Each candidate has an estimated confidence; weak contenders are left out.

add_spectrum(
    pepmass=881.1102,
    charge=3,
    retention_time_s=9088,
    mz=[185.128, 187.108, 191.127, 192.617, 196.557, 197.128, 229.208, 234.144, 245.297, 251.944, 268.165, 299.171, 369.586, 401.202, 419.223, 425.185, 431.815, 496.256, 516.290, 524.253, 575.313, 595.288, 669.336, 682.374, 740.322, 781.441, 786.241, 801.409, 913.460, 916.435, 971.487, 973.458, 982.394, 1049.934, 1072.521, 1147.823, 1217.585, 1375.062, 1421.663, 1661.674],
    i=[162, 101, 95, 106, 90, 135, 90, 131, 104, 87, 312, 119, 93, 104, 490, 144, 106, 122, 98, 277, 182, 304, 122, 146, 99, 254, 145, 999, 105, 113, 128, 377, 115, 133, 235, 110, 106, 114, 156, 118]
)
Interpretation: C[+39.9949]IAPVALSDVVLGQYVGDPEGVGQSK
Conf.: 0.35
Close rivals: something unlisted (0.65)
Annotated peaks:
  185.128 int(IA)
  197.128 int(PV)
  234.144 y2
  268.165 int(APV)
  299.171 int(LGQ)
  401.202 int(SDVV)
  419.223 y4
  425.185 b4
  496.256 a5
  524.253 b5
  575.313 y6
  595.288 b6
  801.409 y8
  916.435 y9
  973.458 y10
  1072.521 y11
  1217.585 y12-H2O

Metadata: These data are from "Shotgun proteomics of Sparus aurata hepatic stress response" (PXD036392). Sample source (organism): Sparus aurata. Recorded for this sample: material: liver; trial: net handling; time: 45 days. The proteins were cleaved with trypsin. The data come from Q Exactive.